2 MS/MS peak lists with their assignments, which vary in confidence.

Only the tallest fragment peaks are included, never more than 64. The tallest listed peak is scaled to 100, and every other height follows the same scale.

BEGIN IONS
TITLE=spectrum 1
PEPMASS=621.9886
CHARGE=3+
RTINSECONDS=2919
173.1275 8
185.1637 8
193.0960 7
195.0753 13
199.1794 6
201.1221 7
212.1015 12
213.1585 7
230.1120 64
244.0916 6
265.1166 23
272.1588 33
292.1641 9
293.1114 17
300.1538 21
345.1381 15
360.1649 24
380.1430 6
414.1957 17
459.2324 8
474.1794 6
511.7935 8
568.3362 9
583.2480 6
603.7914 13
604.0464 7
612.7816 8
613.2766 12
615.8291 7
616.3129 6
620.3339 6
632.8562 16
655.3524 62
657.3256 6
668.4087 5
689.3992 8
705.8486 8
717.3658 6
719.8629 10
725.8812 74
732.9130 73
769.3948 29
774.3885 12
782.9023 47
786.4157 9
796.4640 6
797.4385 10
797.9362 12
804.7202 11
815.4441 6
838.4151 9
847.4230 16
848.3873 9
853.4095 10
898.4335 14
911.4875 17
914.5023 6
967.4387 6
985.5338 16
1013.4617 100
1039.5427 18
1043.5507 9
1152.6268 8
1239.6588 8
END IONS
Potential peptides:
- [Carbamidomethyl]-IENPNSLQDQSHALLK (80%)
Peaks accounted for: 272.1588 [a2]; 300.1538 [b2]; 414.1957 [b3]; 616.3129 [prec-17^3+]; 620.3339 [y11^2+]; 668.4087 [y6]; 717.3658 [y13-17^2+]; 725.8812 [y13^2+]; 774.3885 [y14-17^2+]; 782.9023 [y14^2+]; 796.4640 [y7]; 838.4151 [y15-18^2+]; 847.4230 [y15^2+]; 911.4875 [y8]; 1039.5427 [y9]; 1152.6268 [y10]; 1239.6588 [y11]

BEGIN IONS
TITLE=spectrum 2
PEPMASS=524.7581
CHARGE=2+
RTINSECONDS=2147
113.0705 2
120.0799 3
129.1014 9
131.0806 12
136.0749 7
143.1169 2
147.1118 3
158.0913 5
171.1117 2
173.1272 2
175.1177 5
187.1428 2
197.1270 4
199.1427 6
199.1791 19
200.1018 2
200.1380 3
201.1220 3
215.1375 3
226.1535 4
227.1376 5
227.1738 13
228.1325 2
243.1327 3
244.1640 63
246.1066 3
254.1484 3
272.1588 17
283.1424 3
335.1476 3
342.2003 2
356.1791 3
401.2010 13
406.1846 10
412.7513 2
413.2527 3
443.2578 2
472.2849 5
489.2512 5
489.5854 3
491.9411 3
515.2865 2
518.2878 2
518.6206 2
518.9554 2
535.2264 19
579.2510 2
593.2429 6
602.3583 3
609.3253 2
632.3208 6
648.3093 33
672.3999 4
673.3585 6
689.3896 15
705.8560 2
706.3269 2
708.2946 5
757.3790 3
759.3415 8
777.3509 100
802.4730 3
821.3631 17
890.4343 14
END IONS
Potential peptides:
- [Carbamidomethyl]-TLEIEAC[Carbamidomethyl]R (80%)
Peaks accounted for: 131.0806 [a1]; 158.0913 [y1-17]; 175.1177 [y1]; 215.1375 [int(LE-28)]; 243.1327 [int(LE)]; 244.1640 [a2]; 254.1484 [b2-18]; 272.1588 [b2]; 335.1476 [y2]; 401.2010 [b3]; 406.1846 [y3]; 535.2264 [y4]; 648.3093 [y5]; 759.3415 [y6-18]; 777.3509 [y6]; 890.4343 [y7]

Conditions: This sample is of Homo sapiens origin. Peptides were generated by digestion with trypsin. Spectra were acquired by HCD fragmentation; the instrument was Orbitrap Fusion Lumos.